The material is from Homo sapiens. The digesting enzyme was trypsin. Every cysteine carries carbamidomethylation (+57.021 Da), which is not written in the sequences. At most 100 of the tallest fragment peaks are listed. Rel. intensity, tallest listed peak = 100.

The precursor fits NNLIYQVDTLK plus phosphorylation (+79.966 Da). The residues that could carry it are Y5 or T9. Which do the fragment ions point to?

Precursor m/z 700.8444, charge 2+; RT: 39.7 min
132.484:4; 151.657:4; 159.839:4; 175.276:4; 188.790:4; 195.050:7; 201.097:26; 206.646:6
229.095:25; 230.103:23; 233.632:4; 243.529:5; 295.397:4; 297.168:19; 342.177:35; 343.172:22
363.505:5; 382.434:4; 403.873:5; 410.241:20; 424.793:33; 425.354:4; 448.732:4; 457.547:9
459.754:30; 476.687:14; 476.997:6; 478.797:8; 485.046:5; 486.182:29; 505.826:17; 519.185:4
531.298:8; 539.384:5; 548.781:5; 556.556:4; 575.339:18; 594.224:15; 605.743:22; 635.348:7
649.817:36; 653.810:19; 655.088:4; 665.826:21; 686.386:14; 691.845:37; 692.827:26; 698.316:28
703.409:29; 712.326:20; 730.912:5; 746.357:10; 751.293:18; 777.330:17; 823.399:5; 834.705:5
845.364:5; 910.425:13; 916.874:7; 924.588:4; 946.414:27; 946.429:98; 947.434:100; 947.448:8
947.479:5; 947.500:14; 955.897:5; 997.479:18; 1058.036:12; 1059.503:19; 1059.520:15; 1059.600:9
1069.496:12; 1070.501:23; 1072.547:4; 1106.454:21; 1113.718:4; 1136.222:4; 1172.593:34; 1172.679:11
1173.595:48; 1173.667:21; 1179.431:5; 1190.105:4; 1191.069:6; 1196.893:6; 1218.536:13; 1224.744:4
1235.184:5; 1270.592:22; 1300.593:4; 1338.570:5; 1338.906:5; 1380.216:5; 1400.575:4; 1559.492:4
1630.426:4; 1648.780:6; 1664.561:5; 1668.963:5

Site: Y5. Peptide: NNLIY(ph)QVDTLK. The modification must be on Y5, not on T9, to fit y5 at 575.339 and y6 at 703.409.

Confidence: 99%
Labelled peaks:
201.097: a2
229.095: b2
342.177: b3
575.339: y5
691.845: prec-H2O++
703.409: y6
946.429: y7
947.434: y7 M+1
1059.520: y8
1172.593: y9
1173.595: y9 M+1